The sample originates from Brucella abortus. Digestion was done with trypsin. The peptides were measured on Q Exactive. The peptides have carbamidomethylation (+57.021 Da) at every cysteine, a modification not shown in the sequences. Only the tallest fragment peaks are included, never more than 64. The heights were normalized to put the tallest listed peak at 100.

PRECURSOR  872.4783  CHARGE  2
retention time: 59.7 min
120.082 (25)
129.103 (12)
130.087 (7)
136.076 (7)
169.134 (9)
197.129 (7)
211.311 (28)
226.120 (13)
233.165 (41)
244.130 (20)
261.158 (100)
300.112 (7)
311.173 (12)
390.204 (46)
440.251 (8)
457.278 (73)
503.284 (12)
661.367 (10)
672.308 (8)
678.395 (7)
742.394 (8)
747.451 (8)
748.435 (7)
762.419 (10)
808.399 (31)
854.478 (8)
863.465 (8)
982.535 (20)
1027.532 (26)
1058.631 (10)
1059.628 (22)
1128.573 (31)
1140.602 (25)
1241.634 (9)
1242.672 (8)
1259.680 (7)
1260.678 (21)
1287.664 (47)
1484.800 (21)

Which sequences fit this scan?
FLELLTHQTGFPVNK (0.99)

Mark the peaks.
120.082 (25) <immonium F>
129.103 (12) <y1-H2O>
130.087 (7) <y1-NH3>
136.076 (7) <n/a>
169.134 (9) <int PV-CO>
197.129 (7) <int PV>
211.311 (28) <n/a>
226.120 (13) <n/a>
233.165 (41) <a2>
244.130 (20) <y2-NH3>
261.158 (100) <b2>
300.112 (7) <n/a>
311.173 (12) <int PVN>
390.204 (46) <b3>
440.251 (8) <y4-NH3>
457.278 (73) <y4>
503.284 (12) <b4>
661.367 (10) <y6>
672.308 (8) <n/a>
678.395 (7) <n/a>
742.394 (8) <b13++>
747.451 (8) <n/a>
748.435 (7) <n/a>
762.419 (10) <y7>
808.399 (31) <n/a>
854.478 (8) <b7>
863.465 (8) <parent-H2O++>
982.535 (20) <b8>
1027.532 (26) <y9>
1058.631 (10) <n/a>
1059.628 (22) <n/a>
1128.573 (31) <y10>
1140.602 (25) <b10>
1241.634 (9) <n/a>
1242.672 (8) <n/a>
1259.680 (7) <a11>
1260.678 (21) <n/a>
1287.664 (47) <b11>
1484.800 (21) <n/a>

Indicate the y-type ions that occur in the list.
y4, y6, y7, y9 and y10.

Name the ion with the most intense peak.
m/z 261.158 is due to b2, that is, the first 2 residues (FL), charge 1+.